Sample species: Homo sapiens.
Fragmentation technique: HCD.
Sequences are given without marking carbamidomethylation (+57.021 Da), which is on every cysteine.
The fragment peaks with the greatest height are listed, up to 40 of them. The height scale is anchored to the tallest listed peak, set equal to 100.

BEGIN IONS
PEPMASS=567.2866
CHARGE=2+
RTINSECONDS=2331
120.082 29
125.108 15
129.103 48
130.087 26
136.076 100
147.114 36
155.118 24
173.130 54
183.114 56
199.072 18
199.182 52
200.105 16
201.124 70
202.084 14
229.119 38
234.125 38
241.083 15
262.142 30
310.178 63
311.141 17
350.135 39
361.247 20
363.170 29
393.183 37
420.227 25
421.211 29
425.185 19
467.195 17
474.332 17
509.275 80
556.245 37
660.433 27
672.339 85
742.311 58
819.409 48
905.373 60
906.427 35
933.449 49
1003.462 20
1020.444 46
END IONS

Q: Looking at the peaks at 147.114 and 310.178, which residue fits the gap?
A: Subtraction gives 163.064, which matches the residue mass of tyrosine (Y) (163.063).

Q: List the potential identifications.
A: LSNFYAQYK
Reliability: high, 99%

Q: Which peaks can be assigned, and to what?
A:
| m/z | ion |
|---|---|
| 120.082 | Imm-F |
| 129.103 | y1-H2O |
| 130.087 | y1-NH3 |
| 136.076 | Imm-Y |
| 147.114 | y1 |
| 173.130 | a2 |
| 183.114 | b2-H2O |
| 200.105 | internal AQ |
| 201.124 | b2 |
| 202.084 | internal SN |
| 310.178 | y2 |
| 311.141 | internal FY |
| 363.170 | internal YAQ |
| 420.227 | y3-H2O |
| 421.211 | y3-NH3 |
| 425.185 | internal NFY |
| 509.275 | y4 |
| 672.339 | y5 |
| 819.409 | y6 |
| 933.449 | y7 |
| 1003.462 | y8-NH3 |

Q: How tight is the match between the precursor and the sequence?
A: Referenced to the computed m/z of 567.2849, the error is +2.9 ppm.

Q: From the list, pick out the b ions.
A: b2.

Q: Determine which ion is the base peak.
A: At m/z 136.076: Imm-Y, corresponding to the immonium ion of tyrosine.

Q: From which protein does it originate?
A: Succinate dehydrogenase [ubiquinone] iron-sulfur subunit, mitochondrial (SDHB, P21912), residues 143 to 151.